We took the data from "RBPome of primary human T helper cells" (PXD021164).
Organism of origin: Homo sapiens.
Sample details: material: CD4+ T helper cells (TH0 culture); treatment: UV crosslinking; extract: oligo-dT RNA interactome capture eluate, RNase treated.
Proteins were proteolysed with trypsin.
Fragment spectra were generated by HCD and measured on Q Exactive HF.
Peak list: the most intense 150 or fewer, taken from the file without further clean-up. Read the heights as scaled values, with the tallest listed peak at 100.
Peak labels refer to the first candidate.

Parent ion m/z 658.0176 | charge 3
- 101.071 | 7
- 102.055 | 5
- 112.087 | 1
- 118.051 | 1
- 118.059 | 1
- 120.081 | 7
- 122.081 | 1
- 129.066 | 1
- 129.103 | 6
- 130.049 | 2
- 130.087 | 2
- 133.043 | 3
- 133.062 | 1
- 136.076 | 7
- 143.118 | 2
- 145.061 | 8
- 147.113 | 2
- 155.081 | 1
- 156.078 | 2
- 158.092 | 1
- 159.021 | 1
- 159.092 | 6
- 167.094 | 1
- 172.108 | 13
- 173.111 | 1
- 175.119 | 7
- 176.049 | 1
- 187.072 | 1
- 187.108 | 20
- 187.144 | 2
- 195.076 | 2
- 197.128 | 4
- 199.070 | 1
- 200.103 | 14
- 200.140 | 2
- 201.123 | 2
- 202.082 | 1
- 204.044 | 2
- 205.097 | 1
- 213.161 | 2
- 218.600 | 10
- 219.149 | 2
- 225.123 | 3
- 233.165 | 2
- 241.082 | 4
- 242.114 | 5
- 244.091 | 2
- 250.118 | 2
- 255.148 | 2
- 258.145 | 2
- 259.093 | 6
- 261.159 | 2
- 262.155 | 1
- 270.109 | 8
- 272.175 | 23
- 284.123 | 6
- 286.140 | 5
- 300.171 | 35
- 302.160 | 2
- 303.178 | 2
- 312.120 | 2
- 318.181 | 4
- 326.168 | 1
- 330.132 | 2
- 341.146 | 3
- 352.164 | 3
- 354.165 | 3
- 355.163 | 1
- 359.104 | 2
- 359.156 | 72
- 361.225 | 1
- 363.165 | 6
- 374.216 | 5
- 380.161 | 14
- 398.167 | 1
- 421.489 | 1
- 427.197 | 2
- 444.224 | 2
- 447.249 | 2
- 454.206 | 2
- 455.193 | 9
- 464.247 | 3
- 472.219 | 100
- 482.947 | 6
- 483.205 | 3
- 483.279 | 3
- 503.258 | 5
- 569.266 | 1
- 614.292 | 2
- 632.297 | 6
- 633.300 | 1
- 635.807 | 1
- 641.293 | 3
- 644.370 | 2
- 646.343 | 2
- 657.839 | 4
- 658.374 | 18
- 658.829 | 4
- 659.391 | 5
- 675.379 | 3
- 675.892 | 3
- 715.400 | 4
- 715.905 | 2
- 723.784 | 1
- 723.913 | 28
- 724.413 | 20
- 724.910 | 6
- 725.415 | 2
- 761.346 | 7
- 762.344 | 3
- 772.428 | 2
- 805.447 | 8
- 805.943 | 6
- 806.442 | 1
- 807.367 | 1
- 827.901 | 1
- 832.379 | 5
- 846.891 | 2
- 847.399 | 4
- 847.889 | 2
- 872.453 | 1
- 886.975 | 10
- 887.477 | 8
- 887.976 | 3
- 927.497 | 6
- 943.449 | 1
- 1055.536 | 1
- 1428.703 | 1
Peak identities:
m/z 175.119: y1 +R
m/z 272.175: y2 +P
m/z 675.379: y12^2
m/z 723.913: y13^2 +P
m/z 805.447: y14^2 +Y
m/z 886.975: y15^2 +Y
m/z 129.066: b1 +[Carbamidomethyl]-A
m/z 200.103: b2 +A
m/z 363.165: b3 +Y
m/z 807.367: b7
m/z 158.092: y1-NH3
m/z 255.148: y2-NH3
m/z 715.400: y13-NH3^2
m/z 101.071: a1
m/z 172.108: a2
m/z 112.087: Imm-R-NH3
m/z 136.076: Imm-Y
m/z 173.111: a2 iso1
m/z 715.905: y13-NH3^2 iso1
m/z 724.413: y13^2 iso1
m/z 724.910: y13^2 iso2
m/z 725.415: y13^2 iso3
m/z 805.943: y14^2 iso1
m/z 806.442: y14^2 iso2
m/z 887.477: y15^2 iso1
m/z 887.976: y15^2 iso2
Peptide call: [Carbamidomethyl]-AAYYPPSQIAQLRPSPR
How sure: 85%
Elemental formula: C89H138N26O25 | Calculated monoisotopic mass: 1971.0326 Da | Bond coverage: 8 of 16 | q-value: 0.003 | Protein match: Polyadenylate-binding protein 1 (PABPC1, P11940) | Neutral mass: 1971.031 Da | Order taken from the database: P6-S7, Q8-S15